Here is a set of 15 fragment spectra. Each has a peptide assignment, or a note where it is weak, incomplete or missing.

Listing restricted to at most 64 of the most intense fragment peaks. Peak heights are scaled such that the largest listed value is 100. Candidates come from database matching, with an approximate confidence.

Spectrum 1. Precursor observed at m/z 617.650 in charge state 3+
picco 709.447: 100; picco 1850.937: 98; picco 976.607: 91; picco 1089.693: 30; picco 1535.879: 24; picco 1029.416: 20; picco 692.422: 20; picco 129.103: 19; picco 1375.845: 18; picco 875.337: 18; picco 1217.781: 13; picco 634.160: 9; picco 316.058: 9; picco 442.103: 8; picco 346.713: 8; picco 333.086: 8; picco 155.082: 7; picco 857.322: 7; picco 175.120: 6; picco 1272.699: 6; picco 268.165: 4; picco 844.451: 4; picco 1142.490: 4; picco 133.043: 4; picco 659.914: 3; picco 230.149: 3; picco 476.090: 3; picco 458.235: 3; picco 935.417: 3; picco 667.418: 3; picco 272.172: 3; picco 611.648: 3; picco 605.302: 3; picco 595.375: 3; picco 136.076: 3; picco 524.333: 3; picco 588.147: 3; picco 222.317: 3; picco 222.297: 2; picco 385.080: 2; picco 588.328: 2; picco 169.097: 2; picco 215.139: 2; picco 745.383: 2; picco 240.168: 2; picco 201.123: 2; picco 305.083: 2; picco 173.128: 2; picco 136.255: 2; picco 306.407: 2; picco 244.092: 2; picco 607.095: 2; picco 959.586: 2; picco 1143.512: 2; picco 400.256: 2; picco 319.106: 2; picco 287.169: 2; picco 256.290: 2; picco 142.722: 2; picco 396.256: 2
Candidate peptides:
1. C[+39.9949]GDC[+57.0215]GTKLPGIPALRPR: 70%
Annotation: 175.12 = y1+, 272.17 = y2+, 709.45 = y6+, 976.61 = y9+, 1089.69 = y10+, 1217.78 = y11+, 659.91 = y12++, 1375.85 = y13+, 1535.88 = y14+, 316.06 = b3+, 476.09 = b4+, 634.16 = b6+, 875.34 = b8+, 1029.42 = b10+, 1142.49 = b11+, 524.33 = y4-NH3+, 595.38 = y5-NH3+, 692.42 = y6-NH3+, 346.71 = y6-NH3++, 959.59 = y9-NH3+, 857.32 = b8-H2O+, 611.65 = prec-H2O+++, 1850.94 = prec+, 155.08 = internal PG, 169.10 = internal PA, 230.15 = internal TK, 268.17 = internal LPG, 287.17 = internal GTK, 319.11 = internal C[+57.0215]GT, 333.09 = internal GDC[+57.0215], 400.26 = internal GTKL, 133.04 = immonium C(cam)

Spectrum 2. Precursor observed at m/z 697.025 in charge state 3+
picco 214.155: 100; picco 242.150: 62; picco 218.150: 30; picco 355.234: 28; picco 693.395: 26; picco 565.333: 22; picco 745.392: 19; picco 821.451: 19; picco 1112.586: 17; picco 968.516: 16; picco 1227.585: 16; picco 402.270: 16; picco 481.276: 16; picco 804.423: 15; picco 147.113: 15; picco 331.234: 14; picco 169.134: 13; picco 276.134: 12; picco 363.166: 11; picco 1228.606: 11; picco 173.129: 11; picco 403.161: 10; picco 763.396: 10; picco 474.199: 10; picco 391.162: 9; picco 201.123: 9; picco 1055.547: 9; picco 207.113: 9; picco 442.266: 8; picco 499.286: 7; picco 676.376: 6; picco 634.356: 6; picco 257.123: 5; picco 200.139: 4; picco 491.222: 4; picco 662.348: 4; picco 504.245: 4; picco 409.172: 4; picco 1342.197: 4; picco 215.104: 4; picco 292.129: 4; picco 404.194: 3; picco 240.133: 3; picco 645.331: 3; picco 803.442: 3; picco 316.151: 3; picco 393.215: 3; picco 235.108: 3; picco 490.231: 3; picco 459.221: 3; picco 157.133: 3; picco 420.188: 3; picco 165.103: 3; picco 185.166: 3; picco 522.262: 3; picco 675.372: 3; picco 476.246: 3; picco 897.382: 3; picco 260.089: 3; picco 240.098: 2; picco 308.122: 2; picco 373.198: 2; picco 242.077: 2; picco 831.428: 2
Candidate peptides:
1. [+57.0215]-ALLSGYTVDGSFQQYAIAK: 70%
Annotation: 147.11 = y1+, 218.15 = y2+, 331.23 = y3+, 402.27 = y4+, 565.33 = y5+, 693.40 = y6+, 821.45 = y7+, 968.52 = y8+, 1055.55 = y9+, 1112.59 = y10+, 1227.59 = y11+, 242.15 = b2+, 355.23 = b3+, 442.27 = b4+, 499.29 = b5+, 662.35 = b6+, 763.40 = b7+, 200.14 = y2-H2O+, 201.12 = y2-NH3+, 676.38 = y6-NH3+, 804.42 = y7-NH3+, 476.25 = y8-NH3++, 481.28 = b5-H2O+, 745.39 = b7-H2O+, 214.16 = a2+, 634.36 = a6+, 207.11 = internal SF-CO, 215.10 = internal VD, 235.11 = internal SF, 242.08 = internal DGS-H2O, 257.12 = internal QQ, 260.09 = internal DGS, 276.13 = internal FQ, 292.13 = internal QY, 308.12 = internal SGY, 316.15 = internal TVD, 363.17 = internal SFQ, 404.19 = internal FQQ, 409.17 = internal SGYT, 420.19 = internal QQY, 491.22 = internal SFQQ

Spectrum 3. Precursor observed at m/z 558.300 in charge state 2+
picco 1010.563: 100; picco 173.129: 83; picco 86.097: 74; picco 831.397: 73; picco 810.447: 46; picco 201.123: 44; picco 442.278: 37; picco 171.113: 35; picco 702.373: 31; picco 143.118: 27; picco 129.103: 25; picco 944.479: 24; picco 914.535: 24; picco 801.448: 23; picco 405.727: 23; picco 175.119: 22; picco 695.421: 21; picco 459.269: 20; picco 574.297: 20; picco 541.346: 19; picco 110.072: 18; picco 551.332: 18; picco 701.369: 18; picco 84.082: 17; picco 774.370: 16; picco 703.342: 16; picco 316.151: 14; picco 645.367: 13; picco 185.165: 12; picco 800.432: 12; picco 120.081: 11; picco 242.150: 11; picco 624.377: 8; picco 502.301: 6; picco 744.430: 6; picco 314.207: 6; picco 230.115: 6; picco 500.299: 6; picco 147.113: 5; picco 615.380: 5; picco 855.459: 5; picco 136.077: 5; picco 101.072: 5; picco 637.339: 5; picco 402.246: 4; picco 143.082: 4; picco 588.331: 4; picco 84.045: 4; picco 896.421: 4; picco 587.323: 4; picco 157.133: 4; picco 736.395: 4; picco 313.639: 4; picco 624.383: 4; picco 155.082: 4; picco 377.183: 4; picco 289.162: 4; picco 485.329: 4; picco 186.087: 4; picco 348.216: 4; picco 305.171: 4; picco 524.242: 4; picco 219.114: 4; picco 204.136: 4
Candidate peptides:
1. VALGAEDAVNR via the M+1 peak: 99%
Annotation: 175.12 = y1+, 289.16 = y2+, 459.27 = y4+, 574.30 = y5+, 703.34 = y6+, 774.37 = y7+, 831.40 = y8+, 944.48 = y9+, 171.11 = b2+, 143.12 = a2+, 242.15 = internal ALG, 84.05 = immonium E-H2O, 86.10 = immonium L/I

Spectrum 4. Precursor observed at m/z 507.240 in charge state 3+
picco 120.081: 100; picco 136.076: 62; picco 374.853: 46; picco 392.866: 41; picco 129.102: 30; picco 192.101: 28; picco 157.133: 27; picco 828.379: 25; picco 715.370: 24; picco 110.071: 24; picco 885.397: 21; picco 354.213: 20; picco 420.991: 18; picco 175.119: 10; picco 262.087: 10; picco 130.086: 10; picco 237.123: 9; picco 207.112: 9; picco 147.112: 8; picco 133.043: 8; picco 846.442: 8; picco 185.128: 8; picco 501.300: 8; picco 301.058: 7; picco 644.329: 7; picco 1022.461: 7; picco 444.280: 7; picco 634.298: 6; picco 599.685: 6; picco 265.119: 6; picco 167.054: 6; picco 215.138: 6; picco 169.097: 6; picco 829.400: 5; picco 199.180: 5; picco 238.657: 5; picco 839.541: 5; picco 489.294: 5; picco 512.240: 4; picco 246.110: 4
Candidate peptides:
1. VGGPWHGGHDLAC[+57.0215]R via the M+1 peak: 90%
Annotation: 175.12 = y1+, 828.38 = y7+, 1022.46 = y9+, 129.10 = a2+, 110.07 = immonium H, 133.04 = immonium C(cam)

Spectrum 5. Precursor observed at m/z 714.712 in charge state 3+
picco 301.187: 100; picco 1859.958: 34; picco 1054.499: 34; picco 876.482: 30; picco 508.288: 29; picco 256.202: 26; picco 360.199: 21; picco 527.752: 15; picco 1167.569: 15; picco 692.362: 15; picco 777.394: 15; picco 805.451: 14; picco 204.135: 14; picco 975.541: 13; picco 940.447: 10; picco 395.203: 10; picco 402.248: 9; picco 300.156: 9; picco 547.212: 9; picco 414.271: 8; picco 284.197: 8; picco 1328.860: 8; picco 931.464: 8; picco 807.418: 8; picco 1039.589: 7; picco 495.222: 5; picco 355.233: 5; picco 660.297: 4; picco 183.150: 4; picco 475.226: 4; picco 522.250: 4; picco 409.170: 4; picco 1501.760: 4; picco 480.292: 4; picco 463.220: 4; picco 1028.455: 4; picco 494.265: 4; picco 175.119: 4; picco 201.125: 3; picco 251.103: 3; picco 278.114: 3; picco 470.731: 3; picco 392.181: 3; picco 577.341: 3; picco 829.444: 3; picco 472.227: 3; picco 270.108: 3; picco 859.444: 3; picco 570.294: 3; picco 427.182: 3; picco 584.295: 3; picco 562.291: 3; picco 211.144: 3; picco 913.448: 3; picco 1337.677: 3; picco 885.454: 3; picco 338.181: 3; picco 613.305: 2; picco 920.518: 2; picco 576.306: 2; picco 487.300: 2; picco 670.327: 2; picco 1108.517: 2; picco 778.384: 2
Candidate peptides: no peptide assigned

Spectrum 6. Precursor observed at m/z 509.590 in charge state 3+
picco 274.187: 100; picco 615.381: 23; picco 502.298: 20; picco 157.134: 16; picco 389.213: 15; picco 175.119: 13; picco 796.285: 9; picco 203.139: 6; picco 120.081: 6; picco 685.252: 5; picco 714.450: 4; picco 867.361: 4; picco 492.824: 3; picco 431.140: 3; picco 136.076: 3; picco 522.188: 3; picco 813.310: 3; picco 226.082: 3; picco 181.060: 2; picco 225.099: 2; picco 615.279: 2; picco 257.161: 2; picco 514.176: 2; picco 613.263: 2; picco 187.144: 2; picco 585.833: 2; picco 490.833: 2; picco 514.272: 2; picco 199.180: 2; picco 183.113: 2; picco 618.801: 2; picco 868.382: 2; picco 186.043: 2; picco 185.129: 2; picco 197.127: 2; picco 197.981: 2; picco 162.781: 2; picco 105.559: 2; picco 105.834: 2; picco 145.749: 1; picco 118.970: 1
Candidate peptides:
1. QNQEYQVLLDVR and a sodium ion in place of a proton (+21.982 Da), position not fixed by the fragments: 90%
Annotation: 175.12 = y1+, 274.19 = y2+, 389.21 = y3+, 502.30 = y4+, 615.38 = y5+, 714.45 = y6+, 522.19 = b4+, 685.25 = b5+, 813.31 = b6+, 257.16 = y2-NH3+, 225.10 = b2-H2O+, 226.08 = b2-NH3+, 796.29 = b6-NH3+, 136.08 = immonium Y

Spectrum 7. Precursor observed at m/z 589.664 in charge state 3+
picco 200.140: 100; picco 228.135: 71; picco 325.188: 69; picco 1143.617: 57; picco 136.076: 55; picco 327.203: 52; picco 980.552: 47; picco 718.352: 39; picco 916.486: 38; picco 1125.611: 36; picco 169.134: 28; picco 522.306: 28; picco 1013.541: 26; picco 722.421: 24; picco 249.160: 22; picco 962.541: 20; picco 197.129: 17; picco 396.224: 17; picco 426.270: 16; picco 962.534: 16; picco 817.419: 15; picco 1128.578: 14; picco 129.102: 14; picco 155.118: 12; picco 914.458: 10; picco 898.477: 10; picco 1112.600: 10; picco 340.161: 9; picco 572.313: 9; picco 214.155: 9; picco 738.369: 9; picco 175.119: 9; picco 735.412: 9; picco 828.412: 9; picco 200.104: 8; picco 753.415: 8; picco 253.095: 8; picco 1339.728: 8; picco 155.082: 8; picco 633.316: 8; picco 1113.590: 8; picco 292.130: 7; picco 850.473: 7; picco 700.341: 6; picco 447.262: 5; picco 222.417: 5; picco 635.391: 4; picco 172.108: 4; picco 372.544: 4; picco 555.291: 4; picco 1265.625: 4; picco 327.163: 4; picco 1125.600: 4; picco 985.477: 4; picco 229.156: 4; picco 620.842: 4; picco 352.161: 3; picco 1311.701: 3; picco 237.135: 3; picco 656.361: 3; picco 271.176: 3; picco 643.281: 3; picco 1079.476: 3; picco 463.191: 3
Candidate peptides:
1. [+57.0215]-AVVVKPNQSYPVQALP: 70%
Annotation: 229.16 = y2+, 228.14 = b2+, 327.20 = b3+, 426.27 = b4+, 447.26 = b8++, 980.55 = b9+, 1143.62 = b10+, 572.31 = b10++, 620.84 = b11++, 1339.73 = b12+, 962.54 = b9-H2O+, 1125.60 = b10-H2O+, 200.14 = a2+, 169.13 = internal PV-CO, 172.11 = internal QA-CO, 197.13 = internal PV, 200.10 = internal QA, 325.19 = internal PVQ, 340.16 = internal PNQ, 396.22 = internal PVQA, 136.08 = immonium Y

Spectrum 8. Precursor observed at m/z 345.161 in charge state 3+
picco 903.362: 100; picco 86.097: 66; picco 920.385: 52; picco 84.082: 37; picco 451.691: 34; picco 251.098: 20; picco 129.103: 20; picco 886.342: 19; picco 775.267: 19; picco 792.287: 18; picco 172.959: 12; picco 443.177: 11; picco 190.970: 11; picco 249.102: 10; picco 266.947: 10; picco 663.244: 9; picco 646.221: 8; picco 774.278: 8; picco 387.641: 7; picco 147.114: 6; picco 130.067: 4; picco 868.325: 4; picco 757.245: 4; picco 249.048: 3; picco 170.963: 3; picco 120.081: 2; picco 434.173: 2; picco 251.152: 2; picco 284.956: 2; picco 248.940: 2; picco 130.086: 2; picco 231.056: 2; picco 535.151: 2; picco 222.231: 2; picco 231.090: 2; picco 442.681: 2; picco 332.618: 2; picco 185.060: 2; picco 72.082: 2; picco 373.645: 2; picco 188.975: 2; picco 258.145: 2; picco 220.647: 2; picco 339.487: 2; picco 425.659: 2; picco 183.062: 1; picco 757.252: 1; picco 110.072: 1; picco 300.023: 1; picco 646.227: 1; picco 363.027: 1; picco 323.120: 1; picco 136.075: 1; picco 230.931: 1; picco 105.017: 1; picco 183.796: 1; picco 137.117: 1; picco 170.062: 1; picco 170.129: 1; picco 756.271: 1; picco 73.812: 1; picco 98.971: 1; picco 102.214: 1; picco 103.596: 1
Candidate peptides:
1. IKEWYEK + a calcium ion in place of two protons (+37.947 Da) (site open): 90%
Annotation: 147.11 = y1+, 663.24 = y4+, 792.29 = y5+, 920.39 = y6+, 129.10 = y1-H2O+, 130.09 = y1-NH3+, 646.22 = y4-NH3+, 323.12 = y4-H2O++, 774.28 = y5-H2O+, 775.27 = y5-NH3+, 387.64 = y5-H2O++, 903.36 = y6-NH3+, 451.69 = y6-H2O++, 339.49 = prec-NH3+++, 258.15 = internal KE, 84.08 = immonium K-NH3, 86.10 = immonium L/I, 136.08 = immonium Y

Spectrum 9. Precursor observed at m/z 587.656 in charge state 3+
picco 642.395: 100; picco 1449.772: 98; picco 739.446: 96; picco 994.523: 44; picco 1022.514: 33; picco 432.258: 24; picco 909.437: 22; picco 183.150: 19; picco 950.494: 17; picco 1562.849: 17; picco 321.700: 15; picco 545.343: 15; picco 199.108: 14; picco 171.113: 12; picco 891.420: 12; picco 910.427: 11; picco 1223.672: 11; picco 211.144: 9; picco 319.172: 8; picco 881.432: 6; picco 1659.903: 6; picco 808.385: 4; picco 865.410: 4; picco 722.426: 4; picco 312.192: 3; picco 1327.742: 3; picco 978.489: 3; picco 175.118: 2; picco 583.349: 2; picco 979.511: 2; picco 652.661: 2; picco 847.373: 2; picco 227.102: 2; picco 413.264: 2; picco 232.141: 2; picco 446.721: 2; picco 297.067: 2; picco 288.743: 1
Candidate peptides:
1. TPIPETFTLPPILSGR with a sodium ion in place of a proton (+21.982 Da) (unlocalised): 90%
Annotation: 175.12 = y1+, 232.14 = y2+, 319.17 = y3+, 432.26 = y4+, 545.34 = y5+, 642.40 = y6+, 321.70 = y6++, 739.45 = y7+, 1449.77 = y13+, 1562.85 = y14+, 1659.90 = y15+, 199.11 = b2+, 312.19 = b3+, 808.39 = b7+, 909.44 = b8+, 1022.51 = b9+, 722.43 = y7-NH3+, 891.42 = b8-H2O+, 171.11 = a2+, 881.43 = a8+, 994.52 = a9+, 183.15 = internal PI-CO, 211.14 = internal PI

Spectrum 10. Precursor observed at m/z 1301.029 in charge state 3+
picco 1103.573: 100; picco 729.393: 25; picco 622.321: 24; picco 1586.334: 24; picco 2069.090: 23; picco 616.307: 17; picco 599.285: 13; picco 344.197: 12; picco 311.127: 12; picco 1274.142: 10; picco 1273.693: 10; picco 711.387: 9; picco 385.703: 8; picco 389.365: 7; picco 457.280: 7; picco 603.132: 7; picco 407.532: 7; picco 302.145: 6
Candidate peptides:
1. TGNPVFLPISTLLGSIGNQEAFEKLGLPPSLSPYGASK via the M+1 peak: 60%
Annotation: 622.32 = y6+, 1103.57 = y11+, 1273.69 = y13+, 1274.14 = y25++, 1586.33 = y31++, 616.31 = b6+, 729.39 = b7+, 344.20 = y4-H2O+, 599.29 = b6-NH3+, 711.39 = b7-H2O+, 457.28 = internal PVFL

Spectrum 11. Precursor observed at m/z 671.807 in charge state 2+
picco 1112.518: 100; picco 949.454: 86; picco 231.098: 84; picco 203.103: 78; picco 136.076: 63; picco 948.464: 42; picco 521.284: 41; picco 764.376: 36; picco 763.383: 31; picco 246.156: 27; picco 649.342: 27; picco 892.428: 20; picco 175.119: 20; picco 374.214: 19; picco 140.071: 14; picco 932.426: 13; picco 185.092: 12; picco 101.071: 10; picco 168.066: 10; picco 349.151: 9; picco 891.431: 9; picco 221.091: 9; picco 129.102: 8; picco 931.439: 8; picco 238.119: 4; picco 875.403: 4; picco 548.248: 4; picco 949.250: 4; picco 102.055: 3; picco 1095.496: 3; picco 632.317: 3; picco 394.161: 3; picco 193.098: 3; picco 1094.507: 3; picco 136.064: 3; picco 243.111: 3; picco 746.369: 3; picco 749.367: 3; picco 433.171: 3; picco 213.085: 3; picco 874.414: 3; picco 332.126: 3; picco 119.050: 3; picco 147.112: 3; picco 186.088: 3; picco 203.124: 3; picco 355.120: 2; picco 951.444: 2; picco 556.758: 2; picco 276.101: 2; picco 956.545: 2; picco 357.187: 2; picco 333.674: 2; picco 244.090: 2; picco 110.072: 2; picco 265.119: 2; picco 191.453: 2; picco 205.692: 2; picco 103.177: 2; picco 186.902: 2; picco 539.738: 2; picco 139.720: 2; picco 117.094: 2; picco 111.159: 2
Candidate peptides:
1. TEYGQN[+0.9840]QFQAR: 75%
2. TEYGQ[+0.9840]NQFQAR: 20%
Annotation (best match): 175.12 = y1+, 246.16 = y2+, 374.21 = y3+, 521.28 = y4+, 649.34 = y5+, 764.38 = y6+, 892.43 = y7+, 949.45 = y8+, 1112.52 = y9+, 556.76 = y9++, 231.10 = b2+, 394.16 = b3+, 357.19 = y3-NH3+, 632.32 = y5-NH3+, 875.40 = y7-NH3+, 932.43 = y8-NH3+, 1095.50 = y9-NH3+, 548.25 = y9-NH3++, 213.09 = b2-H2O+, 433.17 = b4-H2O+, 203.10 = a2+, 186.09 = internal GQ, 193.10 = internal YG-CO, 221.09 = internal YG, 349.15 = internal YGQ, 101.07 = immonium Q, 102.06 = immonium E, 136.08 = immonium Y

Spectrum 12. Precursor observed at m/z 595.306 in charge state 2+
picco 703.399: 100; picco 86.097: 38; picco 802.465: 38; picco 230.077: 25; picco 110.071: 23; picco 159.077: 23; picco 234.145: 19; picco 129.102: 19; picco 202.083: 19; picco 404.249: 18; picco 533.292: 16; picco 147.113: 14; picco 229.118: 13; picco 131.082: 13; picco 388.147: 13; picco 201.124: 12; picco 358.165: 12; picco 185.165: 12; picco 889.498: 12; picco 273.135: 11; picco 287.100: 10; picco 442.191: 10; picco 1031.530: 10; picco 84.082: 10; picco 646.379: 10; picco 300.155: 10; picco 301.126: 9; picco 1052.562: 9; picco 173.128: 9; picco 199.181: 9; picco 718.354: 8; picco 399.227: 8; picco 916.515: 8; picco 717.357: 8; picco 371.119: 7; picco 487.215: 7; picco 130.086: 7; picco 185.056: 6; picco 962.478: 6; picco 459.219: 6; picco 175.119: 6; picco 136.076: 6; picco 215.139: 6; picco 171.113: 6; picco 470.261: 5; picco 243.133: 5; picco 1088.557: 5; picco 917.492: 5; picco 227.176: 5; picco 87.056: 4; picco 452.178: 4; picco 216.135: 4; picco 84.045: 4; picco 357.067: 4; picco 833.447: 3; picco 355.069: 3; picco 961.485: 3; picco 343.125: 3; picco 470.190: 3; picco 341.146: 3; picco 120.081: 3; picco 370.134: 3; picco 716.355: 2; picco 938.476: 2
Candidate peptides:
1. TGN[+0.9840]NVGLEVASK: 55%
2. TGNN[+0.9840]VGLEVASK: 40%
Annotation (best match): 147.11 = y1+, 234.15 = y2+, 404.25 = y4+, 533.29 = y5+, 646.38 = y6+, 703.40 = y7+, 802.47 = y8+, 916.52 = y9+, 1031.53 = y10+, 1088.56 = y11+, 159.08 = b2+, 388.15 = b4+, 487.22 = b5+, 129.10 = y1-H2O+, 130.09 = y1-NH3+, 216.14 = y2-H2O+, 370.13 = b4-H2O+, 371.12 = b4-NH3+, 470.19 = b5-NH3+, 131.08 = a2+, 459.22 = a5+, 171.11 = internal GL, 201.12 = internal EV-CO, 202.08 = internal N[+0.9840]N-CO, 215.14 = internal LE-CO, 229.12 = internal EV, 230.08 = internal N[+0.9840]N, 243.13 = internal LE, 287.10 = internal GN[+0.9840]N, 300.16 = internal GLE, 84.05 = immonium E-H2O, 84.08 = immonium K-NH3, 86.10 = immonium L/I, 87.06 = immonium N

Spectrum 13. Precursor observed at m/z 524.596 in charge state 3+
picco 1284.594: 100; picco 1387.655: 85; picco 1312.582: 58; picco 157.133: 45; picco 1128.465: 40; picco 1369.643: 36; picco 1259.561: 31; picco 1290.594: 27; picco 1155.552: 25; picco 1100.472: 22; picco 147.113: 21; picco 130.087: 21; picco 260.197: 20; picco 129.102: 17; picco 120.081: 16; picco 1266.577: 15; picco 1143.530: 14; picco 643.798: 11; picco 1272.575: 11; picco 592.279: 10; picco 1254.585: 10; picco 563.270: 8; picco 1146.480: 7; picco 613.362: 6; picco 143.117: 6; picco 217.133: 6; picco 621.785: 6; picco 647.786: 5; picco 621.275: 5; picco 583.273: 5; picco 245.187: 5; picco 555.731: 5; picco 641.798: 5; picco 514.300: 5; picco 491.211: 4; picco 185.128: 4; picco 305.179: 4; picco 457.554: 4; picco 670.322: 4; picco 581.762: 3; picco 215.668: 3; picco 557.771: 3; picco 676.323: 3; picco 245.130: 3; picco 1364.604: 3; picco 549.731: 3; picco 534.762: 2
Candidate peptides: no reliable match

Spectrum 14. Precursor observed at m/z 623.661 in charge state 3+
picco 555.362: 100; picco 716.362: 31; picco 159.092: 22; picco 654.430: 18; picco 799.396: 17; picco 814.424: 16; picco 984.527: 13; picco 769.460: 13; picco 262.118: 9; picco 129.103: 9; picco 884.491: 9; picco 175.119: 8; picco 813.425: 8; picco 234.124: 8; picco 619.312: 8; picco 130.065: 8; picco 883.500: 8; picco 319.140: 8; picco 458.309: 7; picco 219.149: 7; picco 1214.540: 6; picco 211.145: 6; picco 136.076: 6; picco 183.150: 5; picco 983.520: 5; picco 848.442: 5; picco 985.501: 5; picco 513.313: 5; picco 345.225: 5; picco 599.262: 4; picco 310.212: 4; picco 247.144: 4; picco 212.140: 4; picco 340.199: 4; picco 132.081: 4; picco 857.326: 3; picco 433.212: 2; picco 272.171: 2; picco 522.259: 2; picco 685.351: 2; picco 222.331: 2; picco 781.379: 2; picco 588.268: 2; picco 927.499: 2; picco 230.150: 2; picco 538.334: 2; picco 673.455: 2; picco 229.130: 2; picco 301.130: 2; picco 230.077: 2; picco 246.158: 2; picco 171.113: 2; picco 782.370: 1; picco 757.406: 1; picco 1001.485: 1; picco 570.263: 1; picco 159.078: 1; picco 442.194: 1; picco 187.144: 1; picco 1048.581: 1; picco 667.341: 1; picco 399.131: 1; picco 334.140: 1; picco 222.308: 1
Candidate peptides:
1. AGTKPTENWNDVPLVAR via the M+1 peak: 99%
Annotation: 175.12 = y1+, 246.16 = y2+, 345.23 = y3+, 458.31 = y4+, 555.36 = y5+, 654.43 = y6+, 769.46 = y7+, 883.50 = y8+, 685.35 = b7+, 799.40 = b8+, 1214.54 = b11+, 229.13 = y2-NH3+, 538.33 = y5-NH3+, 340.20 = b4-H2O+, 667.34 = b7-H2O+, 781.38 = b8-H2O+, 782.37 = b8-NH3+, 599.26 = b11-NH3++, 159.08 = internal GT, 171.11 = internal VA, 183.15 = internal PL-CO, 211.15 = internal PL, 212.14 = internal TK-H2O, 230.08 = internal ND, 230.15 = internal TK, 301.13 = internal NW, 310.21 = internal VPL, 442.19 = internal PTEN, 159.09 = immonium W

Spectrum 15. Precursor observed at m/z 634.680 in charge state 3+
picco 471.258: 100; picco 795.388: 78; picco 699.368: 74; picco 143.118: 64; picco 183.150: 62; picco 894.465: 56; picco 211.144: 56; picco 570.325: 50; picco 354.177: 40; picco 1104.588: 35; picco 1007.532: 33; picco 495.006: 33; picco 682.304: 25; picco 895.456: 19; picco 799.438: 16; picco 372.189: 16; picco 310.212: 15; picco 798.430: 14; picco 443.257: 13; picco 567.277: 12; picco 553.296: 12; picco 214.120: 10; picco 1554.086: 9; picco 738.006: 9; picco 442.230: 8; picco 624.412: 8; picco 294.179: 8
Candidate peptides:
1. [+57.0215]-ISNVVEVPLVIDSDAFK: 75%
Annotation: 294.18 = y2+, 567.28 = y5+, 682.30 = y6+, 795.39 = y7+, 894.47 = y8+, 1007.53 = y9+, 1104.59 = y10+, 372.19 = b3+, 471.26 = b4+, 570.33 = b5+, 699.37 = b6+, 798.43 = b7+, 354.18 = b3-H2O+, 553.30 = b5-NH3+, 143.12 = a1+, 183.15 = internal PL-CO, 211.14 = internal PL, 214.12 = internal NV, 310.21 = internal VPL, 442.23 = internal NVVE

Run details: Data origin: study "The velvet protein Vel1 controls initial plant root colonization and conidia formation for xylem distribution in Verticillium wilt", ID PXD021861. Sample source (organism): Verticillium dahliae JR2. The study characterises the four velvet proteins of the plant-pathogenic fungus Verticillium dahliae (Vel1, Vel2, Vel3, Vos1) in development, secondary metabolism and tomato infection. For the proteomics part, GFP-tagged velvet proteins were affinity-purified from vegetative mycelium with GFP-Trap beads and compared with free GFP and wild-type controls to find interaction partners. The peptides come from proteins digested with trypsin. Instrument of acquisition: Q Exactive HF. Peaks come from MaxQuant's processed lists, in which most multiply charged fragments are given as 1+.